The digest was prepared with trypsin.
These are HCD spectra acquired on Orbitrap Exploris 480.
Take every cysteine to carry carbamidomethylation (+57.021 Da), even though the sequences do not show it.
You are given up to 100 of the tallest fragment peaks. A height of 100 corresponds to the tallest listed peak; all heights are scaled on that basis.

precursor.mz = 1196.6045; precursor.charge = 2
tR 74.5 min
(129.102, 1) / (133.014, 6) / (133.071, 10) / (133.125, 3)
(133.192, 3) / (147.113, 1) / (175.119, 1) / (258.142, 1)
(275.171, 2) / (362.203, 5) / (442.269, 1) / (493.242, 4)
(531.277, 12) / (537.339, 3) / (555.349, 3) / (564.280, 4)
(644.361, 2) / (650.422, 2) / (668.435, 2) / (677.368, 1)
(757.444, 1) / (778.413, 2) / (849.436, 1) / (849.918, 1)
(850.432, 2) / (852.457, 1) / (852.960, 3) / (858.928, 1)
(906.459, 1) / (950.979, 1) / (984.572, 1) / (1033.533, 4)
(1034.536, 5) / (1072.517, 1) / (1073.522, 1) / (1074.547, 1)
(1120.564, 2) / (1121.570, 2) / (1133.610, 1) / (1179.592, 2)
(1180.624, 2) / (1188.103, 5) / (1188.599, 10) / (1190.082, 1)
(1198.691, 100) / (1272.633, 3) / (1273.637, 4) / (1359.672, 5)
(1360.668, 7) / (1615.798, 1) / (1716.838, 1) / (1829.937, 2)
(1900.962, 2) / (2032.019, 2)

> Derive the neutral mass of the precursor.
2391.194 Da, obtained as 2 × (m/z − 1.00728).

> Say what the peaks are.
y1 147.11, y2 275.17, y3 362.20, y4 493.24, y5 564.28, y6 677.37, y7 778.41, y10 1033.53, y11 1120.56, y16++ 852.46, b9 1072.52, b11 1272.63, b12 1359.67, y1-H2O 129.10, y2-NH3 258.14, y10 iso1 1034.54, b9 iso1 1073.52, y11 iso1 1121.57, b11 iso1 1273.64, b12 iso1 1360.67

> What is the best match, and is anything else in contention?
MNQLSDRLNSLSPSATLAMSQK
Conf.: 0.99

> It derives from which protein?
Aminotransferase (BT_2415, Q8A529, Bacteroides thetaiotaomicron), residues 1 to 22; number of other genes with the same peptide: 6.

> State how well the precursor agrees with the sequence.
m/z (calc) = 1196.6016; error = +2.4 ppm.

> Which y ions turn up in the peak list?
y1, y2, y3, y4, y5, y6, y7, y10, y11 and y16.